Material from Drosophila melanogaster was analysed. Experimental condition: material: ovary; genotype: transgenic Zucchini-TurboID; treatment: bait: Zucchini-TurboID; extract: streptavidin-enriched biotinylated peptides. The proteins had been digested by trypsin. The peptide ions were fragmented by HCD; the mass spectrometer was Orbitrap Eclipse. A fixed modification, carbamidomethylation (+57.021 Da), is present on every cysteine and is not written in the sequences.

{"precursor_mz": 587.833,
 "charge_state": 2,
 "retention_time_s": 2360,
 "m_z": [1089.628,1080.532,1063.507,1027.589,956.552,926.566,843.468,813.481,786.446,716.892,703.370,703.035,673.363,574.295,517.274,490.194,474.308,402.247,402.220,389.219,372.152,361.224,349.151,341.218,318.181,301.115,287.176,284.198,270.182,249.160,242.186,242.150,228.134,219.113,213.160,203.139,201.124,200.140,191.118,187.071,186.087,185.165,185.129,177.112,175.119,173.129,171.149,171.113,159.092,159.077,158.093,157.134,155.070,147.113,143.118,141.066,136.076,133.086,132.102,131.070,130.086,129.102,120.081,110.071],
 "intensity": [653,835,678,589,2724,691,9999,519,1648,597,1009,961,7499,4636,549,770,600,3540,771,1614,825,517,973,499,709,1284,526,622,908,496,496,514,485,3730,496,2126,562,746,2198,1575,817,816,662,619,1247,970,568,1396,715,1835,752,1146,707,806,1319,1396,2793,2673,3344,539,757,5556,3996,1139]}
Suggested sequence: FAIGIVGDAGVR
Conf.: almost certain
Competing matches: none
Modified residues: none; Theoretical neutral mass: 1173.6506 Da; Share of listed intensity explained: 60%; Specificity: one end was not made by the enzyme
What each peak is: {"120.081": "immonium F", "143.118": "internal IG-CO", "157.134": "internal AI-CO", "158.093": "y1-NH3", "159.077": "internal DA-CO", "171.113": "internal IG", "175.119": "y1", "185.129": "internal AI", "185.165": "internal IV-CO", "187.071": "internal DA", "191.118": "a2", "213.160": "internal IV", "219.113": "b2", "228.134": "internal AGV", "242.150": "internal AIG", "270.182": "internal GIV", "284.198": "internal IGI", "301.115": "internal GDAG", "361.224": "a4", "389.219": "b4", "402.247": "y4", "517.274": "y5", "574.295": "y6", "673.363": "y7", "786.446": "y8", "843.468": "y9", "956.552": "y10", "1027.589": "y11"}